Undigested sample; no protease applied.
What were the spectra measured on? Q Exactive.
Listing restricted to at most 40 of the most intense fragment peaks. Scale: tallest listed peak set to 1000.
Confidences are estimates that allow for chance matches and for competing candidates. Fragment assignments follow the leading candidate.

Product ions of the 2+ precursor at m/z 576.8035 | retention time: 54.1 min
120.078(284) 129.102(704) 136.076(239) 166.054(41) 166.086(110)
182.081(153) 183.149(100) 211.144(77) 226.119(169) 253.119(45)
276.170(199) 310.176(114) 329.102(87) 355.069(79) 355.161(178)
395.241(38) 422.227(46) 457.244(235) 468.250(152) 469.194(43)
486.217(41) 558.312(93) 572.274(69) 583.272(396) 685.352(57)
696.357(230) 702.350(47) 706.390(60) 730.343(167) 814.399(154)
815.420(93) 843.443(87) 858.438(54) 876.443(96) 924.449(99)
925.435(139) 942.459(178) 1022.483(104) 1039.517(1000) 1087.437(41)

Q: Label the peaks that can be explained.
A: 182.081 [y1], 310.176 [y2], 457.244 [y3], 572.274 [y4], 685.352 [y5], 814.399 [y6], 942.459 [y7], 1039.517 [y8], 211.144 [b2], 468.250 [b4], 696.357 [b6], 924.449 [y7-H2O], 925.435 [y7-NH3], 1022.483 [y8-NH3], 183.149 [a2], 226.119 [PQ internal], 276.170 [FK internal], 355.161 [PQE internal], 486.217 [QELD internal], 583.272 [PQELD internal], 730.343 [PQELDF internal], 136.076 [imm Y]

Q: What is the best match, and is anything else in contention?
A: LPQELDFKY 0.99

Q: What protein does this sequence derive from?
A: Protein TASOR 2 (TASOR2, Q5VWN6), residues 49 to 57.

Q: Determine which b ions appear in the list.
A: b2, b4 and b6.

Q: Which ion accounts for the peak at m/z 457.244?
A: The signal at m/z 457.244 is annotated y3: the last 3 residues (FKY), charge 1+.

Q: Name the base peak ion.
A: m/z 1039.517 corresponds to y8, i.e. the last 8 residues (PQELDFKY), charge 1+.